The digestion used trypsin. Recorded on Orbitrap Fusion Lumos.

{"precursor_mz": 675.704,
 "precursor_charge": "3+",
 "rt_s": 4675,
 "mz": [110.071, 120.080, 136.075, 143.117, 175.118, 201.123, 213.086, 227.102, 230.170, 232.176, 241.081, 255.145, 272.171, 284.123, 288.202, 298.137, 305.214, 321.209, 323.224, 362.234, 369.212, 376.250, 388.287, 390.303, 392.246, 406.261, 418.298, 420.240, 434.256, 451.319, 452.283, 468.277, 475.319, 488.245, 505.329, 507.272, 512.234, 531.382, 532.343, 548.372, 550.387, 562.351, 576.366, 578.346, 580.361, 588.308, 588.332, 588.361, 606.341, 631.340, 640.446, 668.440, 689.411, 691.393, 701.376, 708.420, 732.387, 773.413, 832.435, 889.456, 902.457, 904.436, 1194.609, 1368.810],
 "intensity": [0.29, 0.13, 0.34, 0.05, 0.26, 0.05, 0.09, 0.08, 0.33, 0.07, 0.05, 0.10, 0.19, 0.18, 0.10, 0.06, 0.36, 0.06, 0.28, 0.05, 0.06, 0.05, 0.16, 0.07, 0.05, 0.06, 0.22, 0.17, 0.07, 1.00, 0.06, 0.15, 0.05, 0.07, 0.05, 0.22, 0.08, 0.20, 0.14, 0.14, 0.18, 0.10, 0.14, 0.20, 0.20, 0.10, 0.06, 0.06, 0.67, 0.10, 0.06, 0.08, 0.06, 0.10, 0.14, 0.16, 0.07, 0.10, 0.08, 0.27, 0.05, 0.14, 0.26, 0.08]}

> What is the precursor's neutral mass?
2024.090 Da. Working: subtract the proton mass 1.00728 from the m/z, then multiply by 3.

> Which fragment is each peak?
451.32 [y1 +K[+304.2071]], 580.36 [y2 +E], 708.42 [y3 +Q], 420.24 [b1 +[+304.2071]-D], 507.27 [b2 +S], 606.34 [b3 +V], 832.44 [b5 +PE], 889.46 [b6 +G], 562.35 [y2-H2O], 691.39 [y3-NH3], 701.38 [y10-H2O 2+], 588.33 [b3-H2O], 392.25 [a1], 578.35 [a3], 284.12 [int(PEG)], 512.23 [int(PEGID)], 305.21 [tag ion]

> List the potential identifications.
[+304.2071]-DSVPEGIDSLQEK[+304.2071]
Confidence in the match: 99%

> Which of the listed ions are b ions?
b1, b2, b3, b5 and b6.